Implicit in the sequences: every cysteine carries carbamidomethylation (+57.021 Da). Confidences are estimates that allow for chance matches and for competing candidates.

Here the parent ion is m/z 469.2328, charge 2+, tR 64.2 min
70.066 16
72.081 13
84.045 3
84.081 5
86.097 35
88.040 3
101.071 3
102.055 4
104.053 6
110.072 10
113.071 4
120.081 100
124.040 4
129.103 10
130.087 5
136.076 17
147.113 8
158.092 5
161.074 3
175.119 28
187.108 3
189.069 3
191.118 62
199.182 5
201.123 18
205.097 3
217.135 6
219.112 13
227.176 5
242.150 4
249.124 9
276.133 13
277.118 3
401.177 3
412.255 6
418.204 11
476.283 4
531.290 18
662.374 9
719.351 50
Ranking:
1. AFGMIQDR	98%
Theoretical neutral mass: 936.4487 Da | Cleavages seen: 5 of 7 | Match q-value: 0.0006 | Stretches of unproven order: A1-F2, Q6-D7
Peak identities:
175.119 → y(1)
418.204 → y(3)
531.290 → y(4)
719.351 → y(6)
219.112 → b(2)
276.133 → b(3)
158.092 → y(1)-17
401.177 → y(3)-17
191.118 → a(2)
161.074 → internal-GM-28
189.069 → internal-GM
205.097 → internal-FG
242.150 → internal-IQ
84.045 → imm. Q-17
86.097 → imm. L/I
88.040 → imm. D
101.071 → imm. Q
104.053 → imm. M
120.081 → imm. F

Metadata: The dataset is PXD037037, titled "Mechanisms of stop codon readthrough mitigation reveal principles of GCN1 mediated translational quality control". The study's record names Caenorhabditis elegans and Homo sapiens. Enzyme: trypsin. Recorded with HCD fragmentation (instrument: Q Exactive HF).